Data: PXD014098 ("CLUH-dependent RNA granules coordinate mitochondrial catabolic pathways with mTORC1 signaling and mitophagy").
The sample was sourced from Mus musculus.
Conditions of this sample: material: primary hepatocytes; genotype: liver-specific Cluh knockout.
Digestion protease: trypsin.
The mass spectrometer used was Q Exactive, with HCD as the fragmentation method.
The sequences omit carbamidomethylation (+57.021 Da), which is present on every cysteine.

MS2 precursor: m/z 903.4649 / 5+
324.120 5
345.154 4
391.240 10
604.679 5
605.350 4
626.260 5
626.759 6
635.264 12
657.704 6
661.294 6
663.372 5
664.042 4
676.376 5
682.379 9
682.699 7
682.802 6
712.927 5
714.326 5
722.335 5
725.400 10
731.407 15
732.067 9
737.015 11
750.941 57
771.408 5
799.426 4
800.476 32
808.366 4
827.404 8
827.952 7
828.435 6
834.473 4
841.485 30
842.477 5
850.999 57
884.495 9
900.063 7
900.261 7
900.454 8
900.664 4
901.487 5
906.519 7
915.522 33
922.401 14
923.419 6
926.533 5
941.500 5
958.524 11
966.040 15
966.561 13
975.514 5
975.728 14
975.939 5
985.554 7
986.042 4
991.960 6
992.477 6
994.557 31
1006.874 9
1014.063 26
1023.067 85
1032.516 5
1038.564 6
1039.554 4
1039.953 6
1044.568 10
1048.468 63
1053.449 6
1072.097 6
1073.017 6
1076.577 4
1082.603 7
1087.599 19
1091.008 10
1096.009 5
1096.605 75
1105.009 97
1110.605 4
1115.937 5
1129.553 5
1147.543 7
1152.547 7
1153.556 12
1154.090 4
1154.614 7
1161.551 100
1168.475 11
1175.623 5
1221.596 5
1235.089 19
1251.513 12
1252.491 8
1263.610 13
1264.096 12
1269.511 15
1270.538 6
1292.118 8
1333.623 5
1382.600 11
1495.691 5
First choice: [Gln->pyro-Glu]-QDPLSHFNMDTLLM[Oxidation]TTHNLLFGGTETVGTTLRHAFLILMK
How sure: almost certain, 99%
Calculated monoisotopic mass: 4512.2644 Da | Matched intensity: 74% | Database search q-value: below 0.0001 | Source protein: Cytochrome P450 2F2 (Cyp2f2, P33267) | Location: 277-316 | Organism: Mus musculus | Residues whose order the peaks leave open: Q1-P3, L4-H6, M14-N18, G28-I37, L38-K40
Matched peaks:
y3 391.240
y13++ 750.941
y14++ 800.476
y15++ 850.999
y16++ 915.522
y17++ 966.040
y18++ 994.557
y18+++ 663.372
y19++ 1023.067
y19+++ 682.379
y20++ 1096.605
y20+++ 731.407
y27+++ 1006.874
y28+++ 1044.568
y30+++ 1115.937
b3 324.120
b6 661.294
b7 808.366
b8 922.401
b9 1053.449
b10 1168.475
b11 1269.511
b11++ 635.264
b12 1382.600
b13 1495.691
b18++ 1048.468
b19++ 1105.009
b19+++ 737.015
b20++ 1161.551
b21++ 1235.089
b22++ 1263.610
b23++ 1292.118
y15-NH3++ 842.477
y16-H2O++ 906.519
y18-H2O++ 985.554
y18-NH3++ 986.042
y19-H2O++ 1014.063
y20-H2O++ 1087.599
b11-H2O 1251.513
b11-NH3 1252.491
b11-H2O++ 626.260
b11-NH3++ 626.759
b12-H2O++ 682.802
b18-NH3++ 1039.953
b19-H2O++ 1096.009
b20-H2O++ 1152.547
b24-H2O++ 1333.623
precursor-NH3^5 900.063
precursor-NH3^5 13C 900.261
precursor-NH3^5 13C2 900.454